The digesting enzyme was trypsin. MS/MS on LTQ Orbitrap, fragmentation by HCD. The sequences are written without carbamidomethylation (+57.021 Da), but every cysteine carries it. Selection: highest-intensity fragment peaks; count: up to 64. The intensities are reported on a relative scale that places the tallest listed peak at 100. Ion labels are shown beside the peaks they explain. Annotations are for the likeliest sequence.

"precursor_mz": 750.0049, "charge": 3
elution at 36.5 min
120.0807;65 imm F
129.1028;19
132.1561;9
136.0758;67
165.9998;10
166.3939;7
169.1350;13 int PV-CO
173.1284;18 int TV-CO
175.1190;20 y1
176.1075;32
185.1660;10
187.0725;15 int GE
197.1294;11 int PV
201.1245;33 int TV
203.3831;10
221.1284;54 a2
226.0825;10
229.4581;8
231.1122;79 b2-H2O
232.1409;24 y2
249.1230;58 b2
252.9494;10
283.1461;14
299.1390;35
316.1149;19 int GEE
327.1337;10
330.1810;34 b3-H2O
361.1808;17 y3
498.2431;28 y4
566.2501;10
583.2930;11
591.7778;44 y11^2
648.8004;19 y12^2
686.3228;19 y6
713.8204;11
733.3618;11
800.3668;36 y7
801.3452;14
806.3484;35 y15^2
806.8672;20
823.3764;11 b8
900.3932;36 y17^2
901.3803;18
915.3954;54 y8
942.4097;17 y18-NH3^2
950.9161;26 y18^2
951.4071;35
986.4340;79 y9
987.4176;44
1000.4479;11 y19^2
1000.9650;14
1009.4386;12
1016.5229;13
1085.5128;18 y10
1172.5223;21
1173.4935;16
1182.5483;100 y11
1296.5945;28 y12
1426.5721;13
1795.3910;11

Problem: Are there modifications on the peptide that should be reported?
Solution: No modifications to list.

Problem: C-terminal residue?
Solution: Arginine [R].

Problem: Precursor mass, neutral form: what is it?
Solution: The expression (m/z − 1.00728) × 3 evaluates to 2246.993 Da.

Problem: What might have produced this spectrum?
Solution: {"FTVTGMGEENPVADNSTHEGR": 0.99}